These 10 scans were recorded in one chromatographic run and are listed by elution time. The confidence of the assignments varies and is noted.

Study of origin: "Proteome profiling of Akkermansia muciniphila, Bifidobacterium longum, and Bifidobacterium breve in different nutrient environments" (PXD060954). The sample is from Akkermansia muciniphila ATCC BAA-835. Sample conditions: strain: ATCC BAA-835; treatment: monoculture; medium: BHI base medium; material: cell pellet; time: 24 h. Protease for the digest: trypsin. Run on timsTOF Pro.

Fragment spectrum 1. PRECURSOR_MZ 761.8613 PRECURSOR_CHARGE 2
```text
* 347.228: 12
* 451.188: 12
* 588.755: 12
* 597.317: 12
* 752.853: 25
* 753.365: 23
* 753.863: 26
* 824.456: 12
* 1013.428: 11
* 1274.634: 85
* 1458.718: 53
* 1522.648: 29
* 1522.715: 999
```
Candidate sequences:
  M(ox)TPSHEGVASYLSK, 0.90
Mods: oxidation on M1 | Precursor mass error: -3.5 ppm | Share of listed intensity explained: 93% | Taxon: Akkermansia muciniphila | Observed mass: 1521.708 Da
Ions assigned:
| m/z | ion |
|---|---|
| 347.228 | y3+ |
| 588.755 | b11++ |
| 597.317 | y5+ |
| 752.853 | parent-H2O++ |
| 753.365 | parent-NH3++ |
| 753.863 | parent-NH3++ isotope |
| 824.456 | y8+ |
| 1013.428 | b10+ |
| 1274.634 | y12+ |
| 1522.715 | parent+ |

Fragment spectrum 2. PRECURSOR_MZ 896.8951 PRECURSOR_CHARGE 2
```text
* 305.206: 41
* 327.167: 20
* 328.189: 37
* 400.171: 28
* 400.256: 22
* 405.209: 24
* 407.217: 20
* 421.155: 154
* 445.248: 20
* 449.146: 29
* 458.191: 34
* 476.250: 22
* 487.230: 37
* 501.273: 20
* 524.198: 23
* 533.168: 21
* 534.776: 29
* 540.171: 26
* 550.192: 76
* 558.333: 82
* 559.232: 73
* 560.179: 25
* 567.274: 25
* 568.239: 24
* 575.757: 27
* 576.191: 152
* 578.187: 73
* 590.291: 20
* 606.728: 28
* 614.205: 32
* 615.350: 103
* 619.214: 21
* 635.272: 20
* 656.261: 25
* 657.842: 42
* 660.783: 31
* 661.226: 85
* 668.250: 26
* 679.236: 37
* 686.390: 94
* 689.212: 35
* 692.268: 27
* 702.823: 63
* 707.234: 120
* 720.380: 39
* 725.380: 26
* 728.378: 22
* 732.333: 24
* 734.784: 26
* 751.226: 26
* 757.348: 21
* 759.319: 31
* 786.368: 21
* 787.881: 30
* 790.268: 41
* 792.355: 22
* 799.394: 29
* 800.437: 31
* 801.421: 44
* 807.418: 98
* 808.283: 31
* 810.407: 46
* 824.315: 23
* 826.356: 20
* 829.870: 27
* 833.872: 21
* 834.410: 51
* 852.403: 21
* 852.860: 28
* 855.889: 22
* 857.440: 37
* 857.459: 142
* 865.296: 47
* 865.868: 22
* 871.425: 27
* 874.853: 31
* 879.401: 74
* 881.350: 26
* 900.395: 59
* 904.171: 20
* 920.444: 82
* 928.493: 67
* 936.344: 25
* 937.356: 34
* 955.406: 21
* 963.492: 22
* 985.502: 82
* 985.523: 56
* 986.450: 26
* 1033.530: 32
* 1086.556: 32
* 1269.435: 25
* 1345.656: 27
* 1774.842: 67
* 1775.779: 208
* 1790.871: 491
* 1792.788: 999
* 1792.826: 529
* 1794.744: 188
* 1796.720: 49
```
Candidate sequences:
  MD(-h2o)GYEETGAGNAGLNVGR, 0.65
  MDGYE(-h2o)ETGAGNAGLNVGR, 0.20
Too few site-determining ions to place the modification firmly.
Observed mass: 1791.776 Da
Ions assigned (best match):
| m/z | ion |
|---|---|
| 421.155 | a4+ |
| 445.248 | y4+ |
| 449.146 | b4+ |
| 534.776 | y12-H2O++ |
| 550.192 | a5+ |
| 558.333 | y5+ |
| 560.179 | b5-H2O+ |
| 578.187 | b5+ |
| 615.350 | y6+ |
| 679.236 | a6+ |
| 686.390 | y7+ |
| 689.212 | b6-H2O+ |
| 707.234 | b6+ |
| 790.268 | b7-H2O+ |
| 800.437 | y8+ |
| 808.283 | b7+ |
| 857.459 | y9+ |
| 865.296 | b8+ |
| 928.493 | y10+ |
| 936.344 | b9+ |
| 985.523 | y11+ |
| 1086.556 | y12+ |
| 1792.788 | parent+ |

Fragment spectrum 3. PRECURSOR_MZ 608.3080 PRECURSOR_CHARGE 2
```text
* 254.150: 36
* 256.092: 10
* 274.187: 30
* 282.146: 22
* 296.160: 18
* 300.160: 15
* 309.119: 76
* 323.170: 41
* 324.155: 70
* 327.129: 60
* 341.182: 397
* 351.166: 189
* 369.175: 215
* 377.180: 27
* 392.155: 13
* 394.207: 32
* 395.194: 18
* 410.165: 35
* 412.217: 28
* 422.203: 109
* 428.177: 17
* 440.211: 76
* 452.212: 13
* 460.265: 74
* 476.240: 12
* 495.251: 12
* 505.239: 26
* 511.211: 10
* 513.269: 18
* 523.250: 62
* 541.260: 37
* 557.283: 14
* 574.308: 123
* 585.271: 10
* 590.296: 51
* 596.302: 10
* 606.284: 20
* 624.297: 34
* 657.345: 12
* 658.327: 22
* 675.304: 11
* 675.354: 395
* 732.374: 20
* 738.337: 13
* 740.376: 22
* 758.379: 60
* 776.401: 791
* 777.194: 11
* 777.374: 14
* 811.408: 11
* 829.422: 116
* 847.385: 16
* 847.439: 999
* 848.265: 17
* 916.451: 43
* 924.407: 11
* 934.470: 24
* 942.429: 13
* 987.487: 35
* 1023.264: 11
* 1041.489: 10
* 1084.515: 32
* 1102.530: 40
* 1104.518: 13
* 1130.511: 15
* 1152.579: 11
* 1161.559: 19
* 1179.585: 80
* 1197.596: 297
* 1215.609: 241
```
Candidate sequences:
  LD(-h2o)ASATTNWVR, 0.45
  LDAS(-h2o)ATTNWVR, 0.45
Too few site-determining ions to place the modification firmly.
Taxon: Akkermansia muciniphila | Observed mass: 1214.601 Da
Ions assigned (best match):
| m/z | ion |
|---|---|
| 254.150 | a3+ |
| 256.092 | int(D(-h2o)AS) |
| 274.187 | y2+ |
| 282.146 | b3+ |
| 327.129 | int(D(-h2o)ASA) |
| 341.182 | a4+ |
| 351.166 | b4-H2O+ |
| 369.175 | b4+ |
| 412.217 | a5+ |
| 422.203 | b5-H2O+ |
| 440.211 | b5+ |
| 460.265 | y3+ |
| 513.269 | a6+ |
| 523.250 | b6-H2O+ |
| 541.260 | b6+ |
| 557.283 | y4-NH3+ |
| 574.308 | y4+ |
| 624.297 | b7-H2O+ |
| 657.345 | y5-H2O+ |
| 658.327 | y5-NH3+ |
| 675.354 | y5+ |
| 738.337 | b8-H2O+ |
| 776.401 | y6+ |
| 829.422 | y7-H2O+ |
| 847.439 | y7+ |
| 916.451 | y8-H2O+ |
| 934.470 | y8+ |
| 942.429 | b9+ |
| 1041.489 | b10+ |
| 1084.515 | y10-H2O+ |
| 1102.530 | y10+ |
| 1215.609 | parent+ |

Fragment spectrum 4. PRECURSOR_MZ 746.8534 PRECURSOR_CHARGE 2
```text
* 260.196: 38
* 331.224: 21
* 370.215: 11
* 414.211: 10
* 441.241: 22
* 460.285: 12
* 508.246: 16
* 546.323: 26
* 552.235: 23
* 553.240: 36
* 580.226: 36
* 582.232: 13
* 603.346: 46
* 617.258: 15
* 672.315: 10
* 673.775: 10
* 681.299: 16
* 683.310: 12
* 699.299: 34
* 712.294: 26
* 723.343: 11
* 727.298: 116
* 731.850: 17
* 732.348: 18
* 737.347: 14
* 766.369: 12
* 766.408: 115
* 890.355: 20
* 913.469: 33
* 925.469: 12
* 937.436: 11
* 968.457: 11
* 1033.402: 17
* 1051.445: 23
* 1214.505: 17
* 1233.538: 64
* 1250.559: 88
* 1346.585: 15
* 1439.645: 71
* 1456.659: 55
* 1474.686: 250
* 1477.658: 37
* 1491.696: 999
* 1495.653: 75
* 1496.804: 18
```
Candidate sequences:
  LQQADFYGSQALK + an aluminium ion in place of three protons (+23.958 Da) (site open), 0.90
Taxon: Akkermansia muciniphila | Observed mass: 1491.692 Da
Ions assigned:
| m/z | ion |
|---|---|
| 260.196 | y2+ |
| 370.215 | b3+ |
| 441.241 | b4+ |
| 546.323 | y5+ |
| 552.235 | a5+ |
| 553.240 | y10-H2O++ |
| 580.226 | b5+ |
| 603.346 | y6+ |
| 681.299 | y12-H2O++ |
| 699.299 | a6+ |
| 727.298 | b6+ |
| 766.408 | y7+ |
| 890.355 | b7+ |
| 913.469 | y8+ |
| 1233.538 | y11-H2O+ |
| 1346.585 | b12+ |

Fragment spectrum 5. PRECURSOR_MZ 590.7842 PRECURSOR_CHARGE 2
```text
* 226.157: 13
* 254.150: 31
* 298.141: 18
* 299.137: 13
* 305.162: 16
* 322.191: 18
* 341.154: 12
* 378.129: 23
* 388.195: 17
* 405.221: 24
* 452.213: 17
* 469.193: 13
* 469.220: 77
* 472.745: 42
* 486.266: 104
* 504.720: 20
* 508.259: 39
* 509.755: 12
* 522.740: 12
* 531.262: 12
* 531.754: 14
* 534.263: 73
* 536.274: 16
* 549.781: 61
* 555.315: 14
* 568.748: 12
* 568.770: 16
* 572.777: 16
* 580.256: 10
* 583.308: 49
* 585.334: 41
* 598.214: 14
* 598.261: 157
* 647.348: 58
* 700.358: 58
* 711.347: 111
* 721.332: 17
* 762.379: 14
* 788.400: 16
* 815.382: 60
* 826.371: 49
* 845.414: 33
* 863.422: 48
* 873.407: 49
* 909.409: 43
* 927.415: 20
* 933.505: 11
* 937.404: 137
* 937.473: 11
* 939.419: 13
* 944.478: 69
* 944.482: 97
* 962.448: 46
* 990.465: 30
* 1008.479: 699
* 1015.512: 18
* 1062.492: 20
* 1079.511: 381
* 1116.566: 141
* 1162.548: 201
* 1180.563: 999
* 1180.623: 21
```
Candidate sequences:
  TAVT(-h2o)DIEM(ox)FR, 0.75
Observed mass: 1179.554 Da
Ions assigned:
| m/z | ion |
|---|---|
| 254.150 | b3-H2O+ |
| 298.141 | int(VT(-h2o)D) |
| 305.162 | y2-NH3+ |
| 322.191 | y2+ |
| 405.221 | y3-CH4SO+ |
| 452.213 | b5-H2O+ |
| 469.220 | y3+ |
| 531.262 | y9-H2O++ |
| 531.754 | y9-NH3++ |
| 534.263 | y4-CH4SO+ |
| 555.315 | a6+ |
| 580.256 | y4-H2O+ |
| 583.308 | b6+ |
| 598.261 | y4+ |
| 647.348 | y5-CH4SO+ |
| 711.347 | y5+ |
| 762.379 | y6-CH4SO+ |
| 826.371 | y6+ |
| 845.414 | y7-CH4SO+ |
| 909.409 | y7+ |
| 944.478 | y8-CH4SO+ |
| 990.465 | y8-H2O+ |
| 1008.479 | y8+ |
| 1015.512 | y9-CH4SO+ |
| 1062.492 | y9-NH3+ |
| 1079.511 | y9+ |
| 1180.563 | parent+ |

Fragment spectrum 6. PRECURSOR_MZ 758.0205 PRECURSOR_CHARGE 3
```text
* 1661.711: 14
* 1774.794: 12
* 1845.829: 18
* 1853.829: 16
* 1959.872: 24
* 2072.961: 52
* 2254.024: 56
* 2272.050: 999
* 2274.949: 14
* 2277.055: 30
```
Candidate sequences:
  AQLNAISGTGNVTIQMTDASNK plus a calcium ion in place of two protons (+37.947 Da), site not determined, 0.40
Observed mass: 2271.040 Da
Ions assigned:
| m/z | ion |
|---|---|
| 1661.711 | y16+ |
| 1774.794 | y17+ |
| 1845.829 | y18+ |
| 1853.829 | b18+ |
| 1959.872 | y19+ |
| 2072.961 | y20+ |
| 2272.050 | parent+ |

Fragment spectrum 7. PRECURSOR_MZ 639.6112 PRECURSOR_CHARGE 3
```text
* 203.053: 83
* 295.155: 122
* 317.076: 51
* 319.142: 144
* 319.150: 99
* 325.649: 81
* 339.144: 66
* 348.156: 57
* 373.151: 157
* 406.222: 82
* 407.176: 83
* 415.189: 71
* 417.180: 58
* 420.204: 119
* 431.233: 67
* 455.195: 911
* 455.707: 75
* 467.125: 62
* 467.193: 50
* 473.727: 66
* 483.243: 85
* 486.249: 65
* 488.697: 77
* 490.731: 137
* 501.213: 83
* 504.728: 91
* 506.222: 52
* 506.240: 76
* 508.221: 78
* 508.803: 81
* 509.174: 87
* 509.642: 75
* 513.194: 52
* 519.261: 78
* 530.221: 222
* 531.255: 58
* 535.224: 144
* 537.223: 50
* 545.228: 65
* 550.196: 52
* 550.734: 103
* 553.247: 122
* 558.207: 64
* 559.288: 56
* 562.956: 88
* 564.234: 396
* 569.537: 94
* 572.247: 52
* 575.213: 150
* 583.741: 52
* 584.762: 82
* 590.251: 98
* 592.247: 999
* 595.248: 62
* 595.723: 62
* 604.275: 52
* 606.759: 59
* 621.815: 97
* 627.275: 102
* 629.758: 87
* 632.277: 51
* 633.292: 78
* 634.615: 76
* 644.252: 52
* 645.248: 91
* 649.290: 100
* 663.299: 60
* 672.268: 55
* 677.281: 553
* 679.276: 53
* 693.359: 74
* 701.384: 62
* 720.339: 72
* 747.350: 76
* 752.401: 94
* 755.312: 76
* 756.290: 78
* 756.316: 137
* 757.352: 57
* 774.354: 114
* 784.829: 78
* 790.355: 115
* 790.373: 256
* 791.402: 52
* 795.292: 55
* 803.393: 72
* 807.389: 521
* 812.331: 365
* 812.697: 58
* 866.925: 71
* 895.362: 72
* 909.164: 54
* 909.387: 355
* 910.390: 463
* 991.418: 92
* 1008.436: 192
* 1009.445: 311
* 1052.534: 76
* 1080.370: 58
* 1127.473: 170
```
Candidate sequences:
  DKDGNFIW(diox)PGYGDNMR, 0.90
Mods: dioxidation on W8 | Precursor mass error: -2.2 ppm | Share of listed intensity explained: 47% | Taxon: Akkermansia muciniphila | Observed mass: 1915.812 Da
Ions assigned:
| m/z | ion |
|---|---|
| 319.142 | int(GNF) |
| 339.144 | b6++ |
| 373.151 | int(W(diox)PG) |
| 415.189 | int(KDGN) |
| 420.204 | y3+ |
| 455.195 | y8++ |
| 504.728 | b8++ |
| 513.194 | b5-NH3+ |
| 530.221 | b5+ |
| 535.224 | y4+ |
| 553.247 | b9++ |
| 564.234 | y9++ |
| 575.213 | y5-NH3+ |
| 592.247 | y5+ |
| 649.290 | a6+ |
| 663.299 | b11++ |
| 677.281 | b6+ |
| 755.312 | y6+ |
| 790.373 | b7+ |
| 812.331 | y7+ |
| 909.387 | y8+ |
| 991.418 | b8-NH3+ |
| 1008.436 | b8+ |
| 1127.473 | y9+ |

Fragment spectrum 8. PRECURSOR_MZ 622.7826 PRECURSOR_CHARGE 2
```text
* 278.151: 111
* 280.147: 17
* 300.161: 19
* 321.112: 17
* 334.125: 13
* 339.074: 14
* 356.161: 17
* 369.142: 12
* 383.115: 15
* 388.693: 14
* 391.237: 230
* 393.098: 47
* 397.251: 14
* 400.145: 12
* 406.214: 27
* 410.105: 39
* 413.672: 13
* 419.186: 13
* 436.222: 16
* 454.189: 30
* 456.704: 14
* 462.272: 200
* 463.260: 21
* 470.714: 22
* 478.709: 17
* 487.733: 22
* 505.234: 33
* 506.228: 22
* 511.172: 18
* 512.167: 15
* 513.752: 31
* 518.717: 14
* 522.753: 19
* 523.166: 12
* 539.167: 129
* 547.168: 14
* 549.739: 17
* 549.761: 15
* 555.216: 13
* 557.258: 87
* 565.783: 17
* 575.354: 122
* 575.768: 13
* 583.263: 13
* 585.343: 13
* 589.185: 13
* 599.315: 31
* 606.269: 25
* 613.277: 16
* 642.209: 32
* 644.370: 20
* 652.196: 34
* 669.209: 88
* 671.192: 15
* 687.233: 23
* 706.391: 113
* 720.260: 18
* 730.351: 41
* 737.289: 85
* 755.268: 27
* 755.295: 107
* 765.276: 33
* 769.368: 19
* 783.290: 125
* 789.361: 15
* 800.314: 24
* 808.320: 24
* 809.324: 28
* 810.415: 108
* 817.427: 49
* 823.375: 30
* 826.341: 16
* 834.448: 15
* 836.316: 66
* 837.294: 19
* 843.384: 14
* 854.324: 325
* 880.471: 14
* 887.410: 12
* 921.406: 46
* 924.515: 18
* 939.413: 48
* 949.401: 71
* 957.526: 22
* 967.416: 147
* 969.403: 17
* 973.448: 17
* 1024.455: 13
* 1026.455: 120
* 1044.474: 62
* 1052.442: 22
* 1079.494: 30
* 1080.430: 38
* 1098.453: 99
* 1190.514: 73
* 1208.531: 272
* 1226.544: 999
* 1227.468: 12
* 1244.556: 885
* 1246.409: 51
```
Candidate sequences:
  EAADQMLALMK, carrying an aluminium ion in place of three protons (+23.958 Da) at an undetermined site, 0.90
Taxon: Akkermansia muciniphila | Observed mass: 1243.551 Da
Ions assigned:
| m/z | ion |
|---|---|
| 278.151 | y2+ |
| 391.237 | y3+ |
| 393.098 | b4-H2O+ |
| 462.272 | y4+ |
| 478.709 | y8-NH3++ |
| 511.172 | a5+ |
| 522.753 | y9++ |
| 539.167 | b5+ |
| 549.739 | y10-NH3++ |
| 575.354 | y5+ |
| 652.196 | b6-H2O+ |
| 706.391 | y6+ |
| 755.295 | a7+ |
| 765.276 | b7-H2O+ |
| 783.290 | b7+ |
| 817.427 | y7-NH3+ |
| 834.448 | y7+ |
| 836.316 | b8-H2O+ |
| 837.294 | b8-NH3+ |
| 854.324 | b8+ |
| 939.413 | a9+ |
| 949.401 | b9-H2O+ |
| 967.416 | b9+ |
| 973.448 | y8+ |
| 1026.455 | y9-H2O+ |
| 1044.474 | y9+ |
| 1080.430 | b10-H2O+ |
| 1098.453 | b10+ |
| 1244.556 | parent+ |

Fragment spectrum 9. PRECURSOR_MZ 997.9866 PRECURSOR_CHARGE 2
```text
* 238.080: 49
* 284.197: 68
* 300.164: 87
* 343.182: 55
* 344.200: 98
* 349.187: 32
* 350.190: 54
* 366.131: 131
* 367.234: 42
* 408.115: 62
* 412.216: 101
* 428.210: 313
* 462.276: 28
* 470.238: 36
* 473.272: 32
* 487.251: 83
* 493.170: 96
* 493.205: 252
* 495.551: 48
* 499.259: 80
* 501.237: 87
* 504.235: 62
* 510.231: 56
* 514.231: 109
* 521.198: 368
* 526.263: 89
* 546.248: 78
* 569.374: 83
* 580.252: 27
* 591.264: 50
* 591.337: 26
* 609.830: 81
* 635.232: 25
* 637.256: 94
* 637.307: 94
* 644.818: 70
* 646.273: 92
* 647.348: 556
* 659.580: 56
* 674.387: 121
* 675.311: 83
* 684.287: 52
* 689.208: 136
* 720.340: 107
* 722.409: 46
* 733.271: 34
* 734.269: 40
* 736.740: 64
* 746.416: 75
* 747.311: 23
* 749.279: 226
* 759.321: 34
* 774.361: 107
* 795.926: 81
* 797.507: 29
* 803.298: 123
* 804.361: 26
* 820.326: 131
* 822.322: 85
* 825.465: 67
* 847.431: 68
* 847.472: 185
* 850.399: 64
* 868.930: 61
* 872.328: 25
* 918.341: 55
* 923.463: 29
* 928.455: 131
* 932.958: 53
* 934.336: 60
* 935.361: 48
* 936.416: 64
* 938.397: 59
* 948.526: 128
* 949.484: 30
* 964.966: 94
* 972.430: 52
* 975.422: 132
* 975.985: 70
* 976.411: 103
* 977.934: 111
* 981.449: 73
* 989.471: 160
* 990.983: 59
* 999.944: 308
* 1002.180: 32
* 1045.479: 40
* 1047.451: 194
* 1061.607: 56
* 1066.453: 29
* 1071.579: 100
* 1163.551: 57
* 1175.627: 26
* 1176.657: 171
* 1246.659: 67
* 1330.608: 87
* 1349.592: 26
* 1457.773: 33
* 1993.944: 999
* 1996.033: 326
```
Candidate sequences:
  AANC(triox)LNNANITTVGQLAMK, 0.85
Mods: trioxidation on C4 | Precursor mass error: +1.3 ppm | Share of listed intensity explained: 29% | Taxon: Akkermansia muciniphila | Observed mass: 1993.959 Da
Ions assigned:
| m/z | ion |
|---|---|
| 349.187 | y3+ |
| 408.115 | b4+ |
| 462.276 | y4+ |
| 493.170 | int(NC(triox)LN) |
| 493.205 | a5+ |
| 521.198 | b5+ |
| 635.232 | b6+ |
| 647.348 | y6+ |
| 746.416 | y7+ |
| 749.279 | b7+ |
| 803.298 | b8-NH3+ |
| 820.326 | b8+ |
| 847.472 | y8+ |
| 948.526 | y9+ |
| 989.471 | parent-NH3++ |
| 1047.451 | b10+ |
| 1061.607 | y10+ |
| 1175.627 | y11+ |
| 1246.659 | y12+ |
| 1330.608 | b13-H2O+ |

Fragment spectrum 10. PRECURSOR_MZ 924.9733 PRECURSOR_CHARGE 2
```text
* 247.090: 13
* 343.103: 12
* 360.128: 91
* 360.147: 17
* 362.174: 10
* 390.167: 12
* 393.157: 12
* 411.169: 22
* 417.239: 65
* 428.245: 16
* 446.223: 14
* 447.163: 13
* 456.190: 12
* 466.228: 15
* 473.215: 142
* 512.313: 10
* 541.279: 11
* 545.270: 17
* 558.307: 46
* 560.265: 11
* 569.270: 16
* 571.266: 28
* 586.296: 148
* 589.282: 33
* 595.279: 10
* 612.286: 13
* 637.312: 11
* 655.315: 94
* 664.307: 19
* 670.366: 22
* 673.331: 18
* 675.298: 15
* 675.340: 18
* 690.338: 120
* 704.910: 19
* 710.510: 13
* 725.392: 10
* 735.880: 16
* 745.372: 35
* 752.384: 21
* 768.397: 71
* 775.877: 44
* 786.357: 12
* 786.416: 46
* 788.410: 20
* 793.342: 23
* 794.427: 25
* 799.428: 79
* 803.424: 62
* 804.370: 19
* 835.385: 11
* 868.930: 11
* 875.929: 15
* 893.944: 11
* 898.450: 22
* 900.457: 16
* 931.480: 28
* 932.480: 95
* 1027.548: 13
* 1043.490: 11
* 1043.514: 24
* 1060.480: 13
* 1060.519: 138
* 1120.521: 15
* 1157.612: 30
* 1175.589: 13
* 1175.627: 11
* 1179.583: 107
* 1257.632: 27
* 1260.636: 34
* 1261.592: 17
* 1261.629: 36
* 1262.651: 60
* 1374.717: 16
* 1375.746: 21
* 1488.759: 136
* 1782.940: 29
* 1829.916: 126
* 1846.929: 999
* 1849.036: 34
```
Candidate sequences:
  MNNLLSIEQLTGDEIR with an M+3 precursor, 0.99
Mods: none | Share of listed intensity explained: 37% | Taxon: Akkermansia muciniphila | Observed mass: 1847.932 Da (M+3 peak)
Ions assigned:
| m/z | ion |
|---|---|
| 343.103 | b3-NH3+ |
| 360.128 | b3+ |
| 417.239 | y3+ |
| 428.245 | int(NLLS) |
| 456.190 | b4-NH3+ |
| 473.215 | b4+ |
| 558.307 | a5+ |
| 569.270 | b5-NH3+ |
| 586.296 | b5+ |
| 589.282 | y5+ |
| 655.315 | b6-H2O+ |
| 673.331 | b6+ |
| 690.338 | y6+ |
| 768.397 | b7-H2O+ |
| 786.416 | b7+ |
| 803.424 | y7+ |
| 931.480 | y8+ |
| 932.480 | y8+ isotope |
| 1043.490 | y9-NH3+ |
| 1043.514 | b9+ |
| 1060.519 | y9+ |
| 1257.632 | b11+ |
| 1260.636 | y11+ |
| 1261.629 | y11+ isotope |